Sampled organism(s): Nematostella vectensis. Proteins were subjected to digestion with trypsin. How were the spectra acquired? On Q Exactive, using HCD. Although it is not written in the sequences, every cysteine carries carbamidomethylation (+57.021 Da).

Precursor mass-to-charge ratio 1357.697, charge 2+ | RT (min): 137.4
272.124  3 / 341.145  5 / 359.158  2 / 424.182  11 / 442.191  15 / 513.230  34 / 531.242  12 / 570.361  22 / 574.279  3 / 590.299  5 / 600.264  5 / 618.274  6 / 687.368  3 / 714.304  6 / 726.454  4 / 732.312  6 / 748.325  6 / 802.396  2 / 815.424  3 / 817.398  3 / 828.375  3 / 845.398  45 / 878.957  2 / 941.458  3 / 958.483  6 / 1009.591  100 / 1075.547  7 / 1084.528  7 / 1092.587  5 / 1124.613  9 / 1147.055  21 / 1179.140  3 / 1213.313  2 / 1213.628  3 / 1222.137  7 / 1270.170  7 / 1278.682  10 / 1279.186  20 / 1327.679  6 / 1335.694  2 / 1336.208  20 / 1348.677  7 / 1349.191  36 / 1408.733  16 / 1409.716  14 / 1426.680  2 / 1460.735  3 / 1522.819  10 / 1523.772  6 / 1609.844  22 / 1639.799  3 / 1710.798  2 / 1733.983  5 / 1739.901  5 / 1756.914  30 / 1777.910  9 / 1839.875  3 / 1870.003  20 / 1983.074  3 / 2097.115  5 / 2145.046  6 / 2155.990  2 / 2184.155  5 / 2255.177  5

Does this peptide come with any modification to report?
Yes. What should be reported: carbamylation on the N-terminus.

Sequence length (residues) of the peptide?
Residues: 25.

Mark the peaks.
{"y6": 570.361, "y7 +R": 726.454, "y9 +PW": 1009.591, "y10 +D": 1124.613, "y14": 1522.819, "y15 +S": 1609.844, "y16 +F": 1756.914, "y16^2": 878.957, "y17 +I": 1870.003, "y18 +I": 1983.074, "y19 +N": 2097.115, "y20 +S": 2184.155, "y20^2": 1092.587, "y21 +A": 2255.177, "y23^2 +ST": 1222.137, "y24^2 +I": 1278.682, "b2 +[Carbamyl]-DI": 272.124, "b3 +S": 359.158, "b5 +TA": 531.242, "b6 +S": 618.274, "b7 +N": 732.312, "b8 +I": 845.398, "b9 +I": 958.483, "b19": 2145.046, "y16-17": 1739.901, "y23-17^2": 1213.628, "y24-17^2": 1270.170, "b3-18": 341.145, "b4-18": 442.191, "b5-18": 513.230, "b6-18": 600.264, "b7-18": 714.304, "b8-17": 828.375, "b9-17": 941.458, "prec-18^2": 1348.677, "prec-17^2": 1349.191, "y24^2 iso1": 1279.186}

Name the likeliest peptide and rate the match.
[Carbamyl]-DISTASNIIFSNGNLDPWRPGGVLK
Probability: 0.85
Not ruled out: none in contention

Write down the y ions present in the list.
y6, y7, y9, y10, y14, y15, y16, y17, y18, y19, y20, y21, y23 and y24.

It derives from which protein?
Dipeptidyl peptidase 2 (NEMVEDRAFT_v1g84126, A7RK54), residues 375 to 399.

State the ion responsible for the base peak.
At m/z 1009.591 the ion is y9, which denotes the last 9 residues (PWRPGGVLK), charge 1+.